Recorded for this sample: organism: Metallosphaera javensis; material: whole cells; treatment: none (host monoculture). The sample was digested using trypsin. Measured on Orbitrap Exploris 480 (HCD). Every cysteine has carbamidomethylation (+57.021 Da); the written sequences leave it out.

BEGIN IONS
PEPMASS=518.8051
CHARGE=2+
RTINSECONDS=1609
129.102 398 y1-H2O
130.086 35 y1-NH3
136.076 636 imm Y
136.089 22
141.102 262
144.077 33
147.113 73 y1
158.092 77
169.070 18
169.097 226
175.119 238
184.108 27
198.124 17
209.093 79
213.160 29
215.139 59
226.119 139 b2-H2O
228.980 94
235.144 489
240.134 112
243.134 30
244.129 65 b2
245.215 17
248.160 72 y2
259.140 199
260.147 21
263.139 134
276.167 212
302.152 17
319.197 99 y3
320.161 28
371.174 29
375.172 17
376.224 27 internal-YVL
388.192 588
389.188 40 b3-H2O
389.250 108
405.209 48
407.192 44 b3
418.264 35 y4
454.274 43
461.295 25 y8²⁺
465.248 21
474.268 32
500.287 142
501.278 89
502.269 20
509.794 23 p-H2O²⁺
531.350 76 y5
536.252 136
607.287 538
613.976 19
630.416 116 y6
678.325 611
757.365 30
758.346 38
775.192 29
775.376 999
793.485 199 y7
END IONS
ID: DKYVLVATK (99%)
Modifications: none | Calculated monoisotopic mass: 1035.5964 Da | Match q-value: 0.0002 | Precursor neutral mass: 1035.596 Da | Stretches of unproven order: none